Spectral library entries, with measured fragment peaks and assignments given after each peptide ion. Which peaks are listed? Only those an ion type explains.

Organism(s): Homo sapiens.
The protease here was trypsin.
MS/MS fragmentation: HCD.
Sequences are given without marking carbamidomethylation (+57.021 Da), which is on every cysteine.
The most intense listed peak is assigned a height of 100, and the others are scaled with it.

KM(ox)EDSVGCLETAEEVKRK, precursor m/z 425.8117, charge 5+
102.055:36.3 (imm(E))
129.102:33.6 (y1-H2O)
133.043:26.7 (imm(C(cam)))
145.097:22.1 (int. TA-CO)
147.113:18.0 (y1)
173.092:21.6 (int. TA)
190.065:13.0 (int. GC-CO)
218.060:48.7 (int. GC)
385.729:15.5 (y6-H2O^2)
430.254:35.7 (y7^2)
471.771:13.4 (y8-H2O^2)
480.777:100.0 (y8^2)
520.207:18.4 (b4)
536.294:45.2 (y9-H2O^2)
545.297:37.5 (y9^2)
589.227:24.4 (b5-H2O)
592.837:37.5 (y10-H2O^2)
601.840:43.5 (y10^2)
607.240:48.2 (b5)
659.419:17.9 (y5)
788.464:18.9 (y6)
How sure: confident